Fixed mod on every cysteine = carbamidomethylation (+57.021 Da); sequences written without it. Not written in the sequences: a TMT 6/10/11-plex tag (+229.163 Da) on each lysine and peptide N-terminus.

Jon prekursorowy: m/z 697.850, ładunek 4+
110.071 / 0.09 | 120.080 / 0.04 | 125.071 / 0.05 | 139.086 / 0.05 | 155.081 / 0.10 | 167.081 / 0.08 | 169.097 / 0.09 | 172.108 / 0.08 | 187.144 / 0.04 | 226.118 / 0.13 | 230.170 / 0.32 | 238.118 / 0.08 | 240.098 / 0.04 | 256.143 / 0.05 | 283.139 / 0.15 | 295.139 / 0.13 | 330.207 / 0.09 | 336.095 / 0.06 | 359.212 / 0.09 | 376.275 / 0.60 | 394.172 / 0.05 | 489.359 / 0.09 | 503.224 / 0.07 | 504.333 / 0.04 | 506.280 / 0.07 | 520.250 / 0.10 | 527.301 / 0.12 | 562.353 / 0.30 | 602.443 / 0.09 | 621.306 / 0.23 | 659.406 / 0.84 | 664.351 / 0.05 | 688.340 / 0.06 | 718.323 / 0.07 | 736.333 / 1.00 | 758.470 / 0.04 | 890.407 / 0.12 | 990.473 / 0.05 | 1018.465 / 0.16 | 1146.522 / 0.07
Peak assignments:
* 120.080 = imm(F)
* 155.081 = int(PG)
* 169.097 = int(PA)
* 226.118 = int(PQ)
* 230.170 = tag ion
* 283.139 = int(PGQ)
* 330.207 = y3^2+
* 336.095 = int(PAS(+79.97))
* 359.212 = b1
* 376.275 = y1
* 506.280 = b2
* 562.353 = y2
* 621.306 = b3
* 659.406 = y3
* 718.323 = b4-18
* 736.333 = b4
* 758.470 = y4
* 890.407 = b6
* 990.473 = a7
* 1018.465 = b7
* 1146.522 = b8
Sequence: EFDDPGQQVPAS(+79.97)PQGPAVPWK (prob. 99%)
Modifications: phosphorylation on S12
Formula: C118[13C]8H189N28[15N]2O39P
Monoisotopic mass: 2787.3675 Da
Protein: Zinc finger protein 397 (ZNF397, Q8NF99)
Protein's organism: Homo sapiens
Neutral mass: 2787.371 Da
Residues the ladder does not order: P5-G6, V9-A17

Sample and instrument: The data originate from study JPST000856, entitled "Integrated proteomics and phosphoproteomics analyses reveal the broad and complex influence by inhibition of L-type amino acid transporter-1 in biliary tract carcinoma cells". organism=Homo sapiens. Sample conditions: strain: KKU-100; material: biliary tract cancer cells; extract: IMAC phosphopeptide enrichment. Protease used: trypsin. For these measurements the instrument was Q Exactive.